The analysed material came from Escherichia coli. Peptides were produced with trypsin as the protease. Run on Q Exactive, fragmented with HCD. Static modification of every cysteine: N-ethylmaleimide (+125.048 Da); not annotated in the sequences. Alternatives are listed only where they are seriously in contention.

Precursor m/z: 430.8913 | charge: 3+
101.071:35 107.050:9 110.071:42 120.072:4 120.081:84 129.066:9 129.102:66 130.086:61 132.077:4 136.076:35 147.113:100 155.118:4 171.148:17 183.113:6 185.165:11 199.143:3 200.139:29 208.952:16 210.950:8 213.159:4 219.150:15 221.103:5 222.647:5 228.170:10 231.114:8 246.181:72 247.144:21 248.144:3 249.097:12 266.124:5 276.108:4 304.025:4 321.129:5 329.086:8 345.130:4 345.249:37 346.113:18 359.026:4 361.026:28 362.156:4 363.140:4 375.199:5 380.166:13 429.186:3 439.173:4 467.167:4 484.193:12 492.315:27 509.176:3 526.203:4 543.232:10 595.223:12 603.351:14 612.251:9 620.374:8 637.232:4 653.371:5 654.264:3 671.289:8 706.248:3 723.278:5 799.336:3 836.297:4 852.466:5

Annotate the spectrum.
y1 = 147.113 | y2 = 246.181 | y3 = 345.249 | y4 = 492.315 | y5 = 620.374 | b3 = 380.166 | b4 = 543.232 | b5 = 671.289 | b6 = 799.336 | y1-H2O = 129.102 | y1-NH3 = 130.086 | y2-H2O = 228.170 | y5-NH3 = 603.351 | b3-H2O = 362.156 | b3-NH3 = 363.140 | b4-NH3 = 526.203 | b5-NH3 = 654.264 | int VV-CO = 171.148 | int VV = 199.143 | int FV-CO = 219.150 | int FV = 247.144 | int QH = 266.124 | int QFV = 375.199 | int QHY = 429.186 | immonium Q = 101.071 | immonium H = 110.071 | immonium F = 120.081 | immonium Y = 136.076

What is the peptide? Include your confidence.
- NQHYQQFVVK	0.99